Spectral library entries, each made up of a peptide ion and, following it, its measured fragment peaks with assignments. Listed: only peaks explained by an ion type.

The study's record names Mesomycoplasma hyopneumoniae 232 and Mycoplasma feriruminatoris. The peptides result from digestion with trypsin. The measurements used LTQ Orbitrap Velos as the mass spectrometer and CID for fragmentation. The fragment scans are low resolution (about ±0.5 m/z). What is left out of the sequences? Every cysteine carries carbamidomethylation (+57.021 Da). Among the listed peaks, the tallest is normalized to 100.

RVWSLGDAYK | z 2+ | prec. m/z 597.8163
310.2 17 y2
381.3 34 y3
442.3 8 b3
470.4 10 y8++
553.4 17 y5
554.4 8 y5 isotope
642.4 10 b5
666.5 8 y6
797.4 10 b7-NH3
814.4 100 b7
815.5 37 b7 isotope
885.5 65 b8
886.5 25 b8 isotope
1048.6 49 b9
1049.6 26 b9 isotope
Chance of being right: 0.99

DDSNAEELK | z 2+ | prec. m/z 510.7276
203.0 12 a2
231.0 37 b2
260.2 24 y2
318.2 8 b3
371.2 10 y3-H2O
389.2 22 y3
395.9 14 y7++
414.1 15 b4-H2O
432.1 7 b4
444.3 12 y8-H2O++
518.3 47 y4
589.3 65 y5
590.3 7 y5 isotope
614.2 7 b6-H2O
632.2 8 b6
703.4 39 y6
704.4 8 y6 isotope
743.2 8 b7-H2O
761.2 7 b7
772.4 14 y7-H2O
790.4 100 y7
791.4 16 y7 isotope
856.3 11 b8-H2O
874.3 12 b8
Chance of being right: 0.99

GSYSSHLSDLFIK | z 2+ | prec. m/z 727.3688
260.1 19 y2
407.2 17 y3
486.7 19 y8++
520.4 100 y4
521.4 24 y4 isotope
591.2 18 a6
601.3 16 b6-H2O
619.3 27 b6
635.5 18 y5
655.5 57 y11++
835.5 92 y7
836.5 41 y7 isotope
916.4 17 b9-H2O
934.4 81 b9
935.4 19 b9 isotope
972.6 69 y8
973.5 31 y8 isotope
1047.5 29 b10
1059.7 41 y9
1060.7 16 y9 isotope
1146.6 34 y10
1147.7 15 y10 isotope
1176.5 16 b11-H2O
1194.5 57 b11
1195.5 35 b11 isotope
1307.7 38 b12
1308.7 21 b12 isotope
Chance of being right: 0.99

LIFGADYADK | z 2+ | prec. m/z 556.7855
199.1 16 a2
227.1 15 b2
374.2 3 b3
431.3 1 b4
443.8 25 y8++
496.2 2 y4
611.3 5 y5
664.3 1 y6-H2O
682.3 7 y6
739.3 21 y7
740.4 6 y7 isotope
886.4 100 y8
887.4 26 y8 isotope
Chance of being right: 0.99

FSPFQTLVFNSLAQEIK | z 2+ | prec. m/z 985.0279
517.4 8 y4
588.4 10 y5
701.5 8 y6
788.5 20 y7
789.5 5 y7 isotope
803.5 13 b7-H2O
821.5 9 b7
859.0 13 y15-H2O++
868.3 38 y15++
885.6 9 y8-NH3
902.6 57 y8
920.5 15 b8
921.6 6 b8 isotope
1049.6 100 y9
1050.6 37 y9 isotope
1067.6 6 b9
1148.8 68 y10
1149.7 33 y10 isotope
1261.8 23 y11
1262.8 9 y11 isotope
1362.9 24 y12
1363.9 14 y12 isotope
1452.9 4 b13
1491.0 7 y13
1492.1 4 y13 isotope
1823.2 6 b16
Chance of being right: 0.99

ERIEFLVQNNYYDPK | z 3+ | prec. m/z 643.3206
244.2 44 y2
359.2 13 y3
394.8 16 b6++
444.4 32 b7++
508.5 14 b8++
521.4 41 y8++
528.4 13 b4
565.6 16 b9++
571.0 17 y9++
675.4 24 b5
685.5 31 y5
686.5 14 y5 isotope
704.2 42 b11++
785.7 47 b12++
788.5 66 b6
789.5 28 b6 isotope
799.5 24 y6
843.2 100 b13++
887.6 53 b7
888.6 33 b7 isotope
913.5 33 y7
914.5 23 y7 isotope
1024.5 20 y8-NH3
1041.5 28 y8
1042.6 15 y8 isotope
Chance of being right: 0.99